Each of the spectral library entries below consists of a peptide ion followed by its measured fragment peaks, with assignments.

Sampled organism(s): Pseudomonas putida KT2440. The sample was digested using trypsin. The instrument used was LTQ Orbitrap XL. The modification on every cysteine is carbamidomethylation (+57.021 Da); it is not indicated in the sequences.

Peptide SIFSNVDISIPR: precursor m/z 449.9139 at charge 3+
120.081	60	imm F
129.102	25	?
136.075	9	?
147.113	4	?
148.954	16	?
173.128	100	a2
175.119	17	y1
201.123	47	b2
204.134	70	?
210.025	25	?
217.133	19	?
245.128	13	?
246.133	16	?
255.144	11	y2-NH3
272.171	44	y2
352.206	21	?
431.249	14	?
472.287	94	y4
585.374	31	y5
700.399	38	y6
Reliability: 99%

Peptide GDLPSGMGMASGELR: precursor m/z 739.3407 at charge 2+
157.097	5	internal PS-CO
175.119	7	y1
185.092	12	internal PS
210.025	2	?
242.113	8	internal PSG
286.141	4	b3
288.202	10	y2
373.151	2	internal PSGM
561.299	12	y5
587.773	4	y12-H2O(2+)
596.774	100	y12(2+)
608.274	4	?
632.336	22	y6
653.314	8	y13(2+)
763.374	5	y7
820.395	54	y8
951.435	13	y9
1008.458	32	y10
1009.448	8	?
1095.487	35	y11
1192.544	46	y12
1194.527	2	?
Reliability: 99%